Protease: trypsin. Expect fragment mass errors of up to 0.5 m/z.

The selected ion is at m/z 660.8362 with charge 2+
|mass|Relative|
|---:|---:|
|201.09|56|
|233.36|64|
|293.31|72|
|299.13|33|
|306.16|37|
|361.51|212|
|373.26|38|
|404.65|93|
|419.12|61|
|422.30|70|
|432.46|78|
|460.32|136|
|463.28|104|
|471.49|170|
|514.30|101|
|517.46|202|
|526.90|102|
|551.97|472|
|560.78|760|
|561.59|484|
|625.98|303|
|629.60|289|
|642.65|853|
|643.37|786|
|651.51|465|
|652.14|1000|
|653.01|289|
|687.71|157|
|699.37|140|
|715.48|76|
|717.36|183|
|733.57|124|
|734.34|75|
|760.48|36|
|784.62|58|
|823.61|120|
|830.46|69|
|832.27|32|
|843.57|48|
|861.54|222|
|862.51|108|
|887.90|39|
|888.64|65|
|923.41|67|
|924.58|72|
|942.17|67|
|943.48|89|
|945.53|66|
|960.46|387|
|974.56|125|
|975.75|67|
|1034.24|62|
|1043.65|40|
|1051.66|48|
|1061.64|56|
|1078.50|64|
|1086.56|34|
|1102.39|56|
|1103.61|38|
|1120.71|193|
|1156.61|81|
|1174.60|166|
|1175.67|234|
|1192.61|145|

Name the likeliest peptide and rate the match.
AESGDKEKDTLK
P(correct): 99%
Not ruled out: none

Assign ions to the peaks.
361.51 y3; 733.57 y6; 861.54 y7; 517.46 y9^2; 1120.71 y10; 560.78 y10^2; 201.09 b2; 460.32 b5; 717.36 b7; 960.46 b9; 1061.64 b10; 1174.60 b11; 715.48 y6-H2O; 843.57 y7-H2O; 551.97 y10-H2O^2; 699.37 b7-H2O; 943.48 b9-NH3; 1043.65 b10-H2O; 1156.61 b11-H2O; 652.14 parent-H2O^2; 862.51 y7 M+1

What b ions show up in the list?
b2, b5, b7, b9, b10 and b11.

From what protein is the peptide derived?
SAFB-like transcription modulator (SLTM, Q9NWH9), residues 328 to 339.

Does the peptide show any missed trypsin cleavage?
The count is 2, after K6 and K8.